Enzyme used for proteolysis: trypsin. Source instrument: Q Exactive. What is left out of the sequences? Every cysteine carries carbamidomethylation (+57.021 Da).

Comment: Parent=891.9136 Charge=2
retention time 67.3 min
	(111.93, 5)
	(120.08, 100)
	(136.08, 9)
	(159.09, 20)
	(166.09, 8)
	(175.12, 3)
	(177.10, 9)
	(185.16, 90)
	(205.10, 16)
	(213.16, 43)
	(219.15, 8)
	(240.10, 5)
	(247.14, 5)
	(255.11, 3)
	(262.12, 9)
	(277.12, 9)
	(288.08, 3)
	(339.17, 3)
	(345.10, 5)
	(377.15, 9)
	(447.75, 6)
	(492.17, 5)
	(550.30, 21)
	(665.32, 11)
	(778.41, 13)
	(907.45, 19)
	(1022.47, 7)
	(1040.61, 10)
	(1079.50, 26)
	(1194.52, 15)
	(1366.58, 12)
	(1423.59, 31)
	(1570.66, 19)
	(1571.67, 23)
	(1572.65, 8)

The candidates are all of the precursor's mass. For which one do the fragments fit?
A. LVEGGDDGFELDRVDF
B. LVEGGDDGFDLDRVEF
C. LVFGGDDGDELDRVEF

The answer is C.

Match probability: 0.99
Peak assignments: 120.08 -> imm(F), 166.09 -> y1, 177.10 -> FG-CO internal, 185.16 -> a2, 205.10 -> FG internal, 213.16 -> b2, 219.15 -> VF-CO internal, 247.14 -> VF internal, 262.12 -> FGG internal, 277.12 -> y2-H2O, 288.08 -> GDD internal, 345.10 -> GGDD internal, 377.15 -> FGGD internal, 550.30 -> y4, 665.32 -> y5, 778.41 -> y6, 907.45 -> y7, 1022.47 -> y8, 1079.50 -> y9, 1194.52 -> y10, 1366.58 -> y12, 1423.59 -> y13, 1570.66 -> y14, 1571.67 -> y14 M+1